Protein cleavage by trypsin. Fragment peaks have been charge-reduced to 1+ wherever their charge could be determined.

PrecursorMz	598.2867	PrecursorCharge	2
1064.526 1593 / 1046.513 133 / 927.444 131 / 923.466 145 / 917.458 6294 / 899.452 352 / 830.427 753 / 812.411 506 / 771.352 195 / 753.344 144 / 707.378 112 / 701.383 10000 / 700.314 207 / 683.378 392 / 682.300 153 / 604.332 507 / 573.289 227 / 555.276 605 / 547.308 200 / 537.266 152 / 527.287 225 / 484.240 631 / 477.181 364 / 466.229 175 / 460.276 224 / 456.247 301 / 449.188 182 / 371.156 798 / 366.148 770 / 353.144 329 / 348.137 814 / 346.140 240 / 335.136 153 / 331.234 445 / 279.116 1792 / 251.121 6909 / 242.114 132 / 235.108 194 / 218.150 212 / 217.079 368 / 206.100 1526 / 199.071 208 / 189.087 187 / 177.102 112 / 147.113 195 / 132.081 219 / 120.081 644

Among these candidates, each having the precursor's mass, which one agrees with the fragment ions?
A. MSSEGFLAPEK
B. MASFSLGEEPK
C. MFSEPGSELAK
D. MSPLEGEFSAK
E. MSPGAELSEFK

C - MFSEPGSELAK. Totals of matched b and y ions: 2 for A, 2 for B, 12 for C, 3 for D and 2 for E.

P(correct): 0.99
Labelled peaks:
* 147.113 = y1 +K
* 218.150 = y2 +A
* 331.234 = y3 +L
* 460.276 = y4 +E
* 547.308 = y5 +S
* 604.332 = y6 +G
* 701.383 = y7 +P
* 830.427 = y8 +E
* 917.458 = y9 +S
* 1064.526 = y10 +F
* 279.116 = b2 +MF
* 366.148 = b3 +S
* 683.378 = y7-H2O
* 812.411 = y8-H2O
* 899.452 = y9-H2O
* 1046.513 = y10-H2O
* 348.137 = b3-H2O
* 477.181 = b4-H2O
* 251.121 = a2
* 235.108 = internal-FS
* 242.114 = internal-PGS
* 371.156 = internal-SEPG
* 484.240 = internal-PGSEL
* 555.276 = internal-PGSELA
* 120.081 = F immonium